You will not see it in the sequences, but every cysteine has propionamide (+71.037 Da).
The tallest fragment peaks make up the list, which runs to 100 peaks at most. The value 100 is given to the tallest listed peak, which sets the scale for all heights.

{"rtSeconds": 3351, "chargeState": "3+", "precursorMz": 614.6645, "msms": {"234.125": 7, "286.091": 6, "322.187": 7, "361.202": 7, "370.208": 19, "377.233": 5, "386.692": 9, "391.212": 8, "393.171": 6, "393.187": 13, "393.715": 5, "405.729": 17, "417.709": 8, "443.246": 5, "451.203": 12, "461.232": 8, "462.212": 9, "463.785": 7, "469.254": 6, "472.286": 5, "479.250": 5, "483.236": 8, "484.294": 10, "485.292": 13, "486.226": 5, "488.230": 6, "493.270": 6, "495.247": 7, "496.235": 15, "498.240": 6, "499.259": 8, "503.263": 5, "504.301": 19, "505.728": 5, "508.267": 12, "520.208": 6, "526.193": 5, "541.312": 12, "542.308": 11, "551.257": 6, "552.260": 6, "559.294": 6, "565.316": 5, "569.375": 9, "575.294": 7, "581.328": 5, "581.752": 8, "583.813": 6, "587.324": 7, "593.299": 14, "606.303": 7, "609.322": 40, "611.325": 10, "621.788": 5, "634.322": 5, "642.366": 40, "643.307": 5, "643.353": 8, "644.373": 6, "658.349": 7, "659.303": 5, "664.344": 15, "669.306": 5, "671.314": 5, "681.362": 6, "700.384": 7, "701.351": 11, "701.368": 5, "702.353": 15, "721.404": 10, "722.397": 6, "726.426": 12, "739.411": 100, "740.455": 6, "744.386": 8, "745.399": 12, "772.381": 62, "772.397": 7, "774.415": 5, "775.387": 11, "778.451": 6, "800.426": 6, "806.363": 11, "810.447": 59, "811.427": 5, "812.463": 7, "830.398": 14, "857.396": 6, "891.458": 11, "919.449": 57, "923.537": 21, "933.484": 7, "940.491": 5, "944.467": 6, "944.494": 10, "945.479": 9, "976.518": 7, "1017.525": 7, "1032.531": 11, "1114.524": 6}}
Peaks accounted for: 322.187 -> b3, 361.202 -> y7-H2O++, 370.208 -> y7++, 386.692 -> b6++, 393.187 -> int. PTGH, 405.729 -> y8++, 451.203 -> int. CLY, 484.294 -> y4, 496.235 -> b4, 541.312 -> y5, 581.328 -> a5, 609.322 -> b5, 642.366 -> y6, 721.404 -> y7-H2O, 722.397 -> y7-NH3, 739.411 -> y7, 744.386 -> a6, 772.381 -> b6, 810.447 -> y8, 891.458 -> a7, 919.449 -> b7, 923.537 -> y9, 1032.531 -> b8
First choice: IHACLYFIAPTGHSLK [99%]
Chemical formula: C86H132N22O21S | Calculated monoisotopic mass: 1840.9658 Da | Precursor error: +3.2 ppm | Intensity explained: 49% | Bonds covered: 10 of 15 | Protein's organism: Homo sapiens | Neutral mass: 1840.972 Da | Residues the ladder does not order: I1-A3, H13-K16

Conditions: The sample is from Homo sapiens. Recorded for this sample: material: cerebral cortex; clinical group: chronic traumatic encephalopathy; extract: sarkosyl-insoluble fraction. Digestion: trypsin. The mass spectrometer used for acquisition was timsTOF Pro.